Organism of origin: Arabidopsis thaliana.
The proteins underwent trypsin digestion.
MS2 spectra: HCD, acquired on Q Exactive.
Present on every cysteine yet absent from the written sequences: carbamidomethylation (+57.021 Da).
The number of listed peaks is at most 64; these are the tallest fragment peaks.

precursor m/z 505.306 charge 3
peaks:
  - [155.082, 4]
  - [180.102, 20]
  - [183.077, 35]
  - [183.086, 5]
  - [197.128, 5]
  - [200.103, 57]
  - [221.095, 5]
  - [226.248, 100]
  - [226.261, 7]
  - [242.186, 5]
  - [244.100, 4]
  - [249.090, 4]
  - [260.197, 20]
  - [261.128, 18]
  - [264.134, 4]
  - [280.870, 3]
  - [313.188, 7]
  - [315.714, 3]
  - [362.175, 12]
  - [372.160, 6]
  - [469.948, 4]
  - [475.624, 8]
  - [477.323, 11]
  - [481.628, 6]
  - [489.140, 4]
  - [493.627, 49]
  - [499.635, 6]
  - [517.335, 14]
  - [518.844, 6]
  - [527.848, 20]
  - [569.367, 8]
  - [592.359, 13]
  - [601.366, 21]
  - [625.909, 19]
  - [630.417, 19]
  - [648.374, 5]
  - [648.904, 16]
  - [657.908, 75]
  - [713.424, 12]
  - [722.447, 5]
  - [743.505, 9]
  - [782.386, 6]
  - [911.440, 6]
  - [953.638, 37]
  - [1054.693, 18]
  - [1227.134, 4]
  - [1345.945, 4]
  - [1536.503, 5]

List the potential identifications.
{"AQLM[Oxidation]TPLLLKELK": "99%"}

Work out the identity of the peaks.
260.20  y2
517.34  y4
630.42  y5
315.71  y5^2+
743.51  y6
953.64  y8
477.32  y8^2+
1054.69  y9
527.85  y9^2+
601.37  y10^2+
657.91  y11^2+
481.63  y12^3+
200.10  b2
313.19  b3
242.19  y2-H2O
518.84  y9-H2O^2+
569.37  y10-CH4SO^2+
592.36  y10-H2O^2+
625.91  y11-CH4SO^2+
648.90  y11-H2O^2+
713.42  y12-NH3^2+
183.08  b2-NH3
499.64  precursor-NH3^3+
221.10  M[Oxidation]T-CO internal
249.09  M[Oxidation]T internal
261.13  LM[Oxidation] internal
362.18  LM[Oxidation]T internal